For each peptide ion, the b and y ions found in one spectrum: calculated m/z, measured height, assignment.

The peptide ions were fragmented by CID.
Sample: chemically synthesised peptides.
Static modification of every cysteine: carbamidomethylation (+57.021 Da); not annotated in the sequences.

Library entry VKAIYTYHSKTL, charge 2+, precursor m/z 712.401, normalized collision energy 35
228.171=13 (b2)
233.150=2 (y2)
299.208=4 (b3)
361.245=6 (y3)
412.292=14 (b4)
448.277=11 (y4)
488.766=1 (b8(2+))
506.759=1 (y8(2+))
563.301=4 (y9(2+))
575.355=15 (b5)
585.336=15 (y5)
596.330=92 (b10(2+))
598.819=12 (y10(2+))
646.854=100 (b11(2+))
662.867=19 (y11(2+))
676.403=14 (b6)
748.399=14 (y6)
839.466=12 (b7)
849.446=23 (y7)
976.525=19 (b8)
1012.510=57 (y8)
1063.557=6 (b9)
1125.594=21 (y9)
1191.652=14 (b10)
1196.631=54 (y10)

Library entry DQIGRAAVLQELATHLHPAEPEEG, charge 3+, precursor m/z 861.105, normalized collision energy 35
357.177=1 (b3)
431.177=18 (y4)
560.220=2 (y5)
591.317=4 (b11(2+))
608.783=1 (y11(2+))
647.859=1 (b12(2+))
683.378=1 (b13(2+))
700.844=1 (y13(2+))
712.374=2 (b7)
728.310=22 (y7)
733.902=1 (b14(2+))
765.365=1 (y14(2+))
802.431=9 (b15(2+))
811.442=5 (b8)
829.394=3 (y15(2+))
924.526=3 (b9)
927.503=71 (b17(2+))
976.029=1 (b18(2+))
978.453=3 (y9)
1011.548=16 (b19(2+))
1052.585=2 (b10)
1076.069=100 (b20(2+))
1084.558=2 (y20(2+))
1115.512=3 (y10)
1181.627=3 (b11)
1189.117=4 (b22(2+))
1216.559=3 (y11)
1287.596=2 (y12)
1294.711=2 (b12)
1365.749=2 (b13)
1466.796=2 (b14)
1716.939=1 (b16)

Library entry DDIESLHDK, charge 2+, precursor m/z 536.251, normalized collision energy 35
231.061=11 (b2)
262.140=14 (y2)
300.161=1 (y5(2+))
344.145=15 (b3)
364.682=2 (y6(2+))
399.199=16 (y3)
405.685=1 (b7(2+))
421.224=89 (y7(2+))
463.199=18 (b8(2+))
473.188=11 (b4)
478.738=30 (y8(2+))
512.283=18 (y4)
560.220=4 (b5)
599.315=76 (y5)
673.304=5 (b6)
728.357=100 (y6)
810.363=15 (b7)
841.441=19 (y7)
925.390=9 (b8)

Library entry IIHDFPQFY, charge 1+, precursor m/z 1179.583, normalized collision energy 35
364.234=7 (b3)
479.261=25 (b4)
554.261=35 (y4)
626.330=100 (b5)
701.329=23 (y5)
723.382=6 (b6)
816.356=1 (y6)
851.441=16 (b7)
953.415=25 (y7)
998.509=27 (b8)
1066.499=1 (y8)

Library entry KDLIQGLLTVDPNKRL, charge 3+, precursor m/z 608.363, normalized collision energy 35
244.129=2 (b2)
288.203=1 (y2)
314.200=18 (y5(2+))
357.213=3 (b3)
371.714=4 (y6(2+))
384.734=2 (b7(2+))
416.298=2 (y3)
421.248=2 (y7(2+))
470.297=4 (b4)
471.772=3 (y8(2+))
491.800=3 (b9(2+))
528.314=17 (y9(2+))
530.341=4 (y4)
541.334=2 (b10(2+))
584.856=3 (y10(2+))
598.356=2 (b5)
598.848=18 (b11(2+))
613.367=2 (y11(2+))
627.394=26 (y5)
655.377=2 (b6)
677.396=10 (y12(2+))
733.938=22 (y13(2+))
742.421=13 (y6)
768.461=5 (b7)
790.480=37 (y14(2+))
841.489=6 (y7)
846.494=8 (b15(2+))
847.994=100 (y15(2+))
881.545=5 (b8)
942.537=7 (y8)
982.593=2 (b9)
1055.621=3 (y9)
1196.688=3 (b11)

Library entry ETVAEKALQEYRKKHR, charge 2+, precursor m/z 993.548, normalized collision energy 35
312.178=11 (y2)
440.273=11 (y3)
530.246=2 (b5)
550.285=2 (b10(2+))
568.368=28 (y4)
629.362=2 (y9(2+))
658.341=4 (b6)
664.881=13 (y10(2+))
724.469=4 (y5)
729.378=100 (b7)
773.915=4 (b13(2+))
793.450=6 (y12(2+))
828.968=15 (y13(2+))
837.962=21 (b14(2+))
842.462=6 (b8)
878.502=30 (y14(2+))
887.532=51 (y6)
906.492=32 (b15(2+))
929.026=92 (y15(2+))
970.520=17 (b9)
1016.575=6 (y7)
1099.563=9 (b10)
1144.633=4 (y8)
1257.717=9 (y9)
1262.626=4 (b11)
1328.755=6 (y10)
1418.727=17 (b12)
1456.849=2 (y11)
1546.822=17 (b13)
1656.929=11 (y13)
1674.917=25 (b14)
1811.976=68 (b15)

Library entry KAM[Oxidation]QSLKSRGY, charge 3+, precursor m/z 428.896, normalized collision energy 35
305.669=5 (y5(2+))
347.175=2 (b3)
362.211=2 (y6(2+))
402.226=100 (b7(2+))
482.236=14 (y4)
543.274=12 (y9(2+))
562.265=5 (b5)
578.793=51 (y10(2+))
610.331=12 (y5)
675.349=2 (b6)

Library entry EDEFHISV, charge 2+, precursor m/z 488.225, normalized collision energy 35
205.118=61 (y2)
228.134=25 (y4(2+))
245.077=5 (b2)
318.202=26 (y3)
329.627=4 (b5(2+))
366.190=35 (y6(2+))
374.119=84 (b3)
386.169=4 (b6(2+))
423.703=4 (y7(2+))
429.685=100 (b7(2+))
455.261=44 (y4)
521.188=2 (b4)
602.330=42 (y5)
658.247=7 (b5)
731.372=26 (y6)
771.331=19 (b6)
846.399=4 (y7)
858.363=28 (b7)

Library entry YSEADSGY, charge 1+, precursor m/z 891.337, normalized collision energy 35
251.103=1 (b2)
326.135=3 (y3)
380.145=7 (b3)
441.162=11 (y4)
451.182=21 (b4)
512.199=23 (y5)
566.209=85 (b5)
641.241=39 (y6)
653.241=65 (b6)
710.263=100 (b7)
728.273=17 (y7)

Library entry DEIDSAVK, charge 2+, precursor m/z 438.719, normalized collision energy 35
147.113=4 (y1)
245.077=53 (b2)
246.181=6 (y2)
317.218=2 (y3)
358.161=10 (b3)
404.250=4 (y4)
473.188=2 (b4)
519.277=41 (y5)
631.257=1 (b6)
632.361=100 (y6)
730.325=5 (b7)

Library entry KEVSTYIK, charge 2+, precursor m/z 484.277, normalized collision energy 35
147.113=7 (y1)
222.626=4 (b4(2+))
258.145=4 (b2)
260.197=5 (y2)
357.213=5 (b3)
423.260=3 (y3)
444.245=1 (b4)
524.308=4 (y4)
545.293=2 (b5)
611.340=22 (y5)
708.356=11 (b6)
710.408=66 (y6)
821.440=27 (b7)
839.451=100 (y7)

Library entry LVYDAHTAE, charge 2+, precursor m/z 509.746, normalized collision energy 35
213.160=21 (b2)
322.138=2 (y6(2+))
376.223=3 (b3)
403.669=9 (y7(2+))
436.219=7 (b8(2+))
453.204=3 (y8(2+))
457.204=3 (y4)
491.250=12 (b4)
528.241=5 (y5)
562.287=1 (b5)
643.268=9 (y6)
806.332=100 (y7)
871.431=9 (b8)
905.400=2 (y8)